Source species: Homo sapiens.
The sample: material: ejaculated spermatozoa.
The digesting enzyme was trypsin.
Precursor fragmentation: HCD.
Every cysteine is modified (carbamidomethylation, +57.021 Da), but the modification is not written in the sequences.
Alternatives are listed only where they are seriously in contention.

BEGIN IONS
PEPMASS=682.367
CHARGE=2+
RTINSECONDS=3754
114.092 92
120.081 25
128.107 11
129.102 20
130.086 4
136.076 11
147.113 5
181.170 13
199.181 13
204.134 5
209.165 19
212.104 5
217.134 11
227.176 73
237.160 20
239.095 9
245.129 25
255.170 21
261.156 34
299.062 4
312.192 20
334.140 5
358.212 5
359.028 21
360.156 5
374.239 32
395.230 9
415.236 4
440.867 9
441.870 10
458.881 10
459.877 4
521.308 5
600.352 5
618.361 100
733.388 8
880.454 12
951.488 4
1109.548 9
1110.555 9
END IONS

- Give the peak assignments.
  y1 at 147.11, y2 at 204.13, y3 at 261.16, y4 at 374.24, y5 at 521.31, y6 at 618.36, y7 at 733.39, y8 at 880.45, y9 at 951.49, b2 at 255.17, b3 at 312.19, y1-H2O at 129.10, y1-NH3 at 130.09, b2-H2O at 237.16, b4-H2O at 395.23, a1 at 114.09, a2 at 227.18, internal PF-CO at 217.13, internal PF at 245.13, internal AFD at 334.14, internal PFL at 358.21, internal FDP at 360.16, internal PFLG at 415.24, Imm-F at 120.08

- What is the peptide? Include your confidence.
  1) [+42.0106]-VLGTAFDPFLGGK 0.99

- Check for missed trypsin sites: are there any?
  Missed cleavages: none.